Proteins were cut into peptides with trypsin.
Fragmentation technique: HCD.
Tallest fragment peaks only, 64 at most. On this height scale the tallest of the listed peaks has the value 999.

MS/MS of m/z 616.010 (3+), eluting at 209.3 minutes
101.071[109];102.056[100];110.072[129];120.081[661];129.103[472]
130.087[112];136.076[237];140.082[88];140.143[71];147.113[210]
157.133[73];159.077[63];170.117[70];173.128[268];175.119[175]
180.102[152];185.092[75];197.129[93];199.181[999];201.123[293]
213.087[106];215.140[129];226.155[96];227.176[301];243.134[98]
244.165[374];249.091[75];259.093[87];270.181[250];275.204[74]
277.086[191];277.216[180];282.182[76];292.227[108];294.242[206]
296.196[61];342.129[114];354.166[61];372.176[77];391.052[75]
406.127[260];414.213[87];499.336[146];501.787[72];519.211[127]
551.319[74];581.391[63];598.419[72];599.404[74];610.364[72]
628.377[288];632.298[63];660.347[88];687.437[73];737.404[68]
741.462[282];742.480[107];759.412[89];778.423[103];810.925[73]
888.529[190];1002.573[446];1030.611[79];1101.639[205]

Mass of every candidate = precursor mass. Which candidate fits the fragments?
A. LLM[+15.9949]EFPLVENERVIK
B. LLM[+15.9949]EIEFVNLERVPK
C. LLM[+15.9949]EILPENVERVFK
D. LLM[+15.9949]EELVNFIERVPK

Choice D, LLM[+15.9949]EELVNFIERVPK. A count of matched b and y ions gives 2 for A, 8 for B, 3 for C and 12 for D.

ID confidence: 99%
Fragment ions: immonium E 102.056 | immonium F 120.081 | y1-18 129.103 | y1-17 130.087 | y1 147.113 | int. VP 197.129 | a2 199.181 | int. EL-28 215.140 | y2-18 226.155 | b2 227.176 | int. EL 243.134 | y2 244.165 | int. M[+15.9949]E-28 249.091 | int. EE 259.093 | int. M[+15.9949]E 277.086 | int. EEL-18 354.166 | int. EEL 372.176 | int. M[+15.9949]EE 406.127 | y4 499.336 | y8^2 501.787 | int. LM[+15.9949]EE 519.211 | y9^2 551.319 | y5-18 610.364 | y5 628.377 | b5 632.298 | y6 741.462 | y7 888.529 | y8 1002.573 | y9 1101.639